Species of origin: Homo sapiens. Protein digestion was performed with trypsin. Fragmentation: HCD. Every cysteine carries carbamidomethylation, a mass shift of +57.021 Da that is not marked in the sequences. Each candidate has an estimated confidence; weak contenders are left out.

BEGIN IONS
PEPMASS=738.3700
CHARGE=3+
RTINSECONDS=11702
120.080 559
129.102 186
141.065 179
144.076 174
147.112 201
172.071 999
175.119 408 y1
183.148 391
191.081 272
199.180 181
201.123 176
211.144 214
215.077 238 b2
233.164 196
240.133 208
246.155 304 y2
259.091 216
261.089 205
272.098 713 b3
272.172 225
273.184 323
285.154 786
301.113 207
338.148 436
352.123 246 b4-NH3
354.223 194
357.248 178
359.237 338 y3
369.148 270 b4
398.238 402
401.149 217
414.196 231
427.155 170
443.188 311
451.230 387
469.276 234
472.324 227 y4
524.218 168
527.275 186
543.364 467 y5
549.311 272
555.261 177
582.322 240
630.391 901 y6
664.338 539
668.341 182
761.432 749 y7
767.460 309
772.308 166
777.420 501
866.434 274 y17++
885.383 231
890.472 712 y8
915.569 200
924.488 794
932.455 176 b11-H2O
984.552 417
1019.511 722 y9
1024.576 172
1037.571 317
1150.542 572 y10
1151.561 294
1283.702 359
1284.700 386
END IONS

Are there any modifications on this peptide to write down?
Yes, the peptide carries carbamylation on the N-terminus.

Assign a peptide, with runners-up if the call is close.
[+43.0058]-GNGPLPLGGSGLMEEMSALLAR
P(correct): 99%

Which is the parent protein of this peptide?
Protein enabled homolog (ENAH, Q8N8S7), residues 433 to 454.